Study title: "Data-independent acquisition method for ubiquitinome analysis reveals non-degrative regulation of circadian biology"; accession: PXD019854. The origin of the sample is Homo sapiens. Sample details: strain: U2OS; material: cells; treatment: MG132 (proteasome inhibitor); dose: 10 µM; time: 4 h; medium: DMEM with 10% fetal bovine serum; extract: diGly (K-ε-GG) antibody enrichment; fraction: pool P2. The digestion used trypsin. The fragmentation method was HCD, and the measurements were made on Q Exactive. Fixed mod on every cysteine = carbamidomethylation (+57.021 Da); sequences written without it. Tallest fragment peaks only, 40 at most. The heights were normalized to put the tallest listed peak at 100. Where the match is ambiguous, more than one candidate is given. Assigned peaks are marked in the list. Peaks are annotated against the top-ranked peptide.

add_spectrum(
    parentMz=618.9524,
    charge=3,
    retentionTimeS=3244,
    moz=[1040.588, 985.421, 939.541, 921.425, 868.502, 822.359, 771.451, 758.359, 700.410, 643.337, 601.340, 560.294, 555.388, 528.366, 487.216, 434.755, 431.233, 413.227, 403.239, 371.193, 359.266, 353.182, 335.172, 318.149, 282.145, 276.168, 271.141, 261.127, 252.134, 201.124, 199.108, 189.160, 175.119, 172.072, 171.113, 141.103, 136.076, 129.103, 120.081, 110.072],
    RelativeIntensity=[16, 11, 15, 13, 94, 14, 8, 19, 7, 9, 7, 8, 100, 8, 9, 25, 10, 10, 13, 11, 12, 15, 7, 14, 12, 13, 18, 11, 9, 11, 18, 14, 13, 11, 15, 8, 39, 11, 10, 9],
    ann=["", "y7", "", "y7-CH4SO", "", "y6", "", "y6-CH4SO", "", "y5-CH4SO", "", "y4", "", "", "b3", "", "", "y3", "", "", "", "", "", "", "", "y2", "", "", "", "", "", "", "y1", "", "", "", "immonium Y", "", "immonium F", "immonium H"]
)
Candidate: DK[GG]EVGNLYDM[Oxidation]FHTR
Match confidence: 99%
Runners-up: none in contention
Mods: a diglycine remnant of ubiquitin on K2 and oxidation on M10 | Molecular formula: C79H119N23O27S | Monoisotopic mass: 1853.8366 Da | Error: -0.7 ppm | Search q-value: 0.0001 | Protein: Deoxynucleoside triphosphate triphosphohydrolase SAMHD1 (SAMHD1, Q9Y3Z3) | Position in protein: 353-366 | Order not shown by the fragments: D1-E3, V4-L7, D9-M10
Looks chimeric with: TPTAPAVNLAGAR, charge 2, m/z 619.85; its peaks: 199.108 = b2; 371.193 = b4; 601.340 = y6; 700.410 = y7; 771.451 = y8; 868.502 = y9; 939.541 = y10; 1040.588 = y11